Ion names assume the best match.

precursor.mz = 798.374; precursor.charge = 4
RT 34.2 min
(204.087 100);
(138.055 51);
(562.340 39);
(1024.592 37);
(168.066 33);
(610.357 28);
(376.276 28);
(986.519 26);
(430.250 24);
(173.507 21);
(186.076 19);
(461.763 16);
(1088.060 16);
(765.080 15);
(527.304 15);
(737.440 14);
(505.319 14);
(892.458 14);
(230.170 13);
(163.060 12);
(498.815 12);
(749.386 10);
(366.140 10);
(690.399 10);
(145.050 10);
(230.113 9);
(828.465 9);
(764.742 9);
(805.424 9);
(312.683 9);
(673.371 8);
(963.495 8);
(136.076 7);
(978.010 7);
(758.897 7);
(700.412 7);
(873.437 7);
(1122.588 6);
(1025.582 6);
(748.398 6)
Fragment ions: HexNAc 204.087, HexNAc fragment 138.055, y3 562.340, HexNAc-2H2O 168.066, y1 376.276, Y0²⁺ 986.519, b2 430.250, HexNAc-H2O 186.076, Y1²⁺ 1088.060, b3 527.304, b5 737.440, y2 505.319, y6 892.458, tag ion 230.170, HexHexNAc 366.140, y4 690.399, int(ASA) 230.113, y5 805.424, y4-NH3 673.371, y7 963.495
Possible identities:
* [+229.1629]-AEPPLN[+1216.4229]ASASDQGEK[+229.1629] via the M+2 peak (confidence 0.90)
PTMs: a TMT 6/10/11-plex tag on the N-terminus, an N-glycan of composition HexNAc2Hex5 on N6 and a TMT 6/10/11-plex tag on K15
Molecular formula: C124[13C]8H216N22[15N]2O65
Protein's organism: Homo sapiens
Observed mass: 3189.467 Da (M+2 peak)

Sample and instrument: Sample: Homo sapiens. Sample details: material: pituitary tumour tissue; clinical group: non-functioning pituitary tumour; extract: TiO2 phosphopeptide enrichment; tmt channels: non-invasive/non-recurrent (126), invasive (127, 129), recurrent (130); fraction: bRPLC fraction 8. Digestion enzyme: trypsin. The instrument was LTQ Orbitrap, and the fragmentation method was HCD.